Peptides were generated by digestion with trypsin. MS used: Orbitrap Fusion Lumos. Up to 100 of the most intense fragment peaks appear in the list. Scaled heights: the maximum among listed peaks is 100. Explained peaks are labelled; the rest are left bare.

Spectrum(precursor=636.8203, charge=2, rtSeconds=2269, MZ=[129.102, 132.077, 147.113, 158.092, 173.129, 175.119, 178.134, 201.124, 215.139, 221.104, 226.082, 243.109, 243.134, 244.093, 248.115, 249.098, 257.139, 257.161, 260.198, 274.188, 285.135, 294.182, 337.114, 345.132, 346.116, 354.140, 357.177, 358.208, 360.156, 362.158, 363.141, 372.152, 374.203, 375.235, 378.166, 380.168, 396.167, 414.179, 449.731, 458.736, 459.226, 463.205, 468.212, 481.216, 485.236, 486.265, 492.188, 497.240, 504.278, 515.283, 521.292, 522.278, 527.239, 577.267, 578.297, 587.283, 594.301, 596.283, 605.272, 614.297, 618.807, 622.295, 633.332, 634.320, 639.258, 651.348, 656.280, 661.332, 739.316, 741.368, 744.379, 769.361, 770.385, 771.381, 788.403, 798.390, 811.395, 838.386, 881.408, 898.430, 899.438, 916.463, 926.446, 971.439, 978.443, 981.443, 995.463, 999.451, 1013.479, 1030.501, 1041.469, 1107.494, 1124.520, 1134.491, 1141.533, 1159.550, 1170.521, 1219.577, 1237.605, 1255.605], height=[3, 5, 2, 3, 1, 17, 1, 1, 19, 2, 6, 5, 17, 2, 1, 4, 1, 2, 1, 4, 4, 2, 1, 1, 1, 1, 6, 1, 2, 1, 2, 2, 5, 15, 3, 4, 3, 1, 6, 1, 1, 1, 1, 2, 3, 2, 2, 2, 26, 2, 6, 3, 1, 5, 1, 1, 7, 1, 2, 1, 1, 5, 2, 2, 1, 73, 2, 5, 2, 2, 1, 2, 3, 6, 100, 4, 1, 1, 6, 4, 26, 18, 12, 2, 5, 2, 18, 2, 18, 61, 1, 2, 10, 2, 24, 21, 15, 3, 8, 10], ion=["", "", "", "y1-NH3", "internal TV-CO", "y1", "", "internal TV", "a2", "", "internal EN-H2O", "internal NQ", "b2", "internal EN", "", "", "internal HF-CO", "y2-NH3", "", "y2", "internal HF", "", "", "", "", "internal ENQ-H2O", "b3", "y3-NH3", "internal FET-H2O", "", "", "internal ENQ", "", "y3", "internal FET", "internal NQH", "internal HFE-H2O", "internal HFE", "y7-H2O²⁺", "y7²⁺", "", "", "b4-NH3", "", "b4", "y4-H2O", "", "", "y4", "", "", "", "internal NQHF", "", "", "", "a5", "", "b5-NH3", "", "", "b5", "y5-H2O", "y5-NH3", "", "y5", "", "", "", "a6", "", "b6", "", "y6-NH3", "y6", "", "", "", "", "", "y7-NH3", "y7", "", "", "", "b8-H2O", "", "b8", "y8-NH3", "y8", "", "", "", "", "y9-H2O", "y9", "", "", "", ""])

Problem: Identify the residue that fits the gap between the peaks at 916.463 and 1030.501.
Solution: A difference of 114.038 is observed; it matches asparagine (N), residue mass 114.043.

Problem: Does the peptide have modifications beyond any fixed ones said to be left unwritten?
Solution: No, there is none to report.

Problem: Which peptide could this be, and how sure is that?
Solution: LENQHFETVR
Confidence: very strong

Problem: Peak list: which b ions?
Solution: b2, b3, b4, b5, b6 and b8.

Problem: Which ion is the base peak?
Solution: The peak at m/z 788.403 is assigned to y6, which represents the last 6 residues (HFETVR), charge 1+.

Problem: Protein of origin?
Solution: Tektin (g.24846, A0A1B6GLH9, Cuerna arida), residues 287 to 296.